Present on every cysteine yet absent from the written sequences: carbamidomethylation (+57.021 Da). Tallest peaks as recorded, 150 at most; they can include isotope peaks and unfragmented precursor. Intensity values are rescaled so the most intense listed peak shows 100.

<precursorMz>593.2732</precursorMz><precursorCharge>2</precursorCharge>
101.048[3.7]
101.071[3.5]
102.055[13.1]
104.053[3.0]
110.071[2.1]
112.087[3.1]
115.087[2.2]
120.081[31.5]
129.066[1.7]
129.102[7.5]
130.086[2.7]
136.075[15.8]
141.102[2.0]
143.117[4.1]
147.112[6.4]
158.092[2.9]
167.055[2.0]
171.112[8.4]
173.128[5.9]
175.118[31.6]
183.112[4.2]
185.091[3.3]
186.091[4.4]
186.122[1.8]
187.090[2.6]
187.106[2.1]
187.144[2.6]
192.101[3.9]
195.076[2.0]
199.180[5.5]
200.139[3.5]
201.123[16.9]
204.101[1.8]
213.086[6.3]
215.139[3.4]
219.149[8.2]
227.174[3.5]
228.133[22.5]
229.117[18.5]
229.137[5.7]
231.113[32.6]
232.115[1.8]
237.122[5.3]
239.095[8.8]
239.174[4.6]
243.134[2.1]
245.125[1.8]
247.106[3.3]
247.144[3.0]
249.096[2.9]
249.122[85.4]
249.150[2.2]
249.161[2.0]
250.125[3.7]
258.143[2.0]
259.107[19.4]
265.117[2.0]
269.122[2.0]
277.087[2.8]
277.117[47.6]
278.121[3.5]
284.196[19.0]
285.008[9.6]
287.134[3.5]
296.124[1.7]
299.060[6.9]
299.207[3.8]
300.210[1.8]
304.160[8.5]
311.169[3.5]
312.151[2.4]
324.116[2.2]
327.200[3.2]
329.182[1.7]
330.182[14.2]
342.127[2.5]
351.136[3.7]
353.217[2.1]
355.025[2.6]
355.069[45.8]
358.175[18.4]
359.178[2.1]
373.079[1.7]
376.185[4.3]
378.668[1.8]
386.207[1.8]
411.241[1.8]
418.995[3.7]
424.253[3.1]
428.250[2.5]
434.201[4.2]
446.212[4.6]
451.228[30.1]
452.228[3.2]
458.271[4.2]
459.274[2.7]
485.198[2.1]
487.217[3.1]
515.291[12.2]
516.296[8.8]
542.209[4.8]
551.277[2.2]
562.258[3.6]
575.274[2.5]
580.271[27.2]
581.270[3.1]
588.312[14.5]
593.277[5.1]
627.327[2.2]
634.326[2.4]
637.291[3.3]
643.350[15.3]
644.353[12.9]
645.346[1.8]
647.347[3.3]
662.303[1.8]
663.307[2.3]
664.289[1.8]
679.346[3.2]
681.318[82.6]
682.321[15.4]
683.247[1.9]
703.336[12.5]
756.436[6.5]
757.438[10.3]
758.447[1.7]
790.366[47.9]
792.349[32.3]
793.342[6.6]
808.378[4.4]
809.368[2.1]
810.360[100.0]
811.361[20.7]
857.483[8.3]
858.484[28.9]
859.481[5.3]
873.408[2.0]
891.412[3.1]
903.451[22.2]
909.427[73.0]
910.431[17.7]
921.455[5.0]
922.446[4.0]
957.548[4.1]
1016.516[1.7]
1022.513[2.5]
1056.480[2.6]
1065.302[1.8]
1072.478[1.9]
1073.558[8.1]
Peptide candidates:
1. EFVETEFER	99%
Mods: none
Calculated mass: 1184.5350 Da
Precursor error: -2.6 ppm
Intensity explained: 53%
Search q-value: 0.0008
Precursor neutral mass: 1184.532 Da
Order not shown by the fragments: E1-F2
Ion assignments: 102.055 [a1], 112.087 [R-17 immonium], 120.081 [F immonium], 158.092 [y1-17], 175.118 [y1], 201.123 [int. VE-28], 219.149 [int. FV-28], 229.117 [int. VE], 247.144 [int. FV], 249.122 [a2], 250.125 [a2+i], 259.107 [b2-18], 277.117 [b2], 278.121 [b2+i], 287.134 [y2-17], 304.160 [y2], 358.175 [b3-18], 359.178 [b3-18+i], 376.185 [b3], 434.201 [y3-17], 446.212 [y7-18^2], 451.228 [y3], 452.228 [y3+i], 487.217 [b4-18], 562.258 [y4-18], 580.271 [y4], 581.270 [y4+i], 663.307 [y5-18], 664.289 [y5-17], 681.318 [y5], 682.321 [y5+i], 792.349 [y6-18], 810.360 [y6], 811.361 [y6+i], 891.412 [y7-18], 909.427 [y7], 910.431 [y7+i]
Another precursor seems to contribute: GGLVTIQGPVSR (2+, m/z 592.34): 228.133 [b3], 327.200 [b4], 428.250 [b5], 458.271 [y4], 515.291 [y5], 643.350 [y6], 756.436 [y7], 857.483 [y8]

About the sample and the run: The sample was taken from Marchantia polymorpha. The sample: run type: fraction series; material: thallus with rhizoids; pooled conditions: Tak-1, Tak-2, Mpfer-1, Mpmri-1; extract: strong cation exchange fractionation; fraction: SCX fraction 6. Proteolysis: trypsin. The peptide ions were fragmented by HCD; the mass spectrometer was Q Exactive Plus.